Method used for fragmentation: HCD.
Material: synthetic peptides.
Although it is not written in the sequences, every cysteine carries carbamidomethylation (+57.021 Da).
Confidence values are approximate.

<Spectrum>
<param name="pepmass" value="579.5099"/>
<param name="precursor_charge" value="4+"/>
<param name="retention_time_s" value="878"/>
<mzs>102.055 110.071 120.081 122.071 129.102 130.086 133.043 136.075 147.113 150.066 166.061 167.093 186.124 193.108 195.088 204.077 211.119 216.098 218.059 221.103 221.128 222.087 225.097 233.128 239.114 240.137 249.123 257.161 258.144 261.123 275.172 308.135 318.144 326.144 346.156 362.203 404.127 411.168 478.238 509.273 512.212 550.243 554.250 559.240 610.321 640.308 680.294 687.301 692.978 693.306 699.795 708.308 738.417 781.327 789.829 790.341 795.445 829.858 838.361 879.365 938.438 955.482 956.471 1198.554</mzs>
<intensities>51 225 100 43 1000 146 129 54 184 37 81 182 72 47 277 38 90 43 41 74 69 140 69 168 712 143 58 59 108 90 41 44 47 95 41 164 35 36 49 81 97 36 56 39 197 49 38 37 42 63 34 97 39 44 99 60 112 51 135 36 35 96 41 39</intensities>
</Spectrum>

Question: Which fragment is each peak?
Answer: 147.11 (y(1)), 275.17 (y(2)), 362.20 (y(3)), 509.27 (y(4)), 610.32 (y(5)), 738.42 (y(6)), 795.45 (y(7)), 955.48 (y(8)), 478.24 (y(8)++), 1198.55 (y(10)), 708.31 (y(12)++), 789.83 (y(13)++), 838.36 (y(14)++), 692.98 (y(18)+++), 554.25 (y(19)++++), 239.11 (b(2)), 326.14 (b(3)), 512.21 (b(5)), 640.31 (b(6)), 559.24 (b(10)++), 129.10 (y(1)-H2O), 130.09 (y(1)-NH3), 257.16 (y(2)-H2O), 258.14 (y(2)-NH3), 938.44 (y(8)-NH3), 699.80 (y(12)-NH3++), 781.33 (y(13)-NH3++), 829.86 (y(14)-NH3++), 221.10 (b(2)-H2O), 308.14 (b(3)-H2O), 550.24 (b(10)-H2O++), 211.12 (a(2)), 186.12 (internal-GK), 216.10 (internal-SQ), 218.06 (internal-GC), 221.13 (internal-TF-CO), 225.10 (internal-HS), 233.13 (internal-PY-CO), 249.12 (internal-TF), 261.12 (internal-PY), 318.14 (internal-PYG), 346.16 (internal-CGK), 404.13 (internal-CNE), 102.06 (immonium E), 110.07 (immonium H), 120.08 (immonium F), 133.04 (immonium C(cam)), 136.08 (immonium Y)

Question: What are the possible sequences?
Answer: THSGEKPYGCNECGKTFSQK
Posterior probability: 99%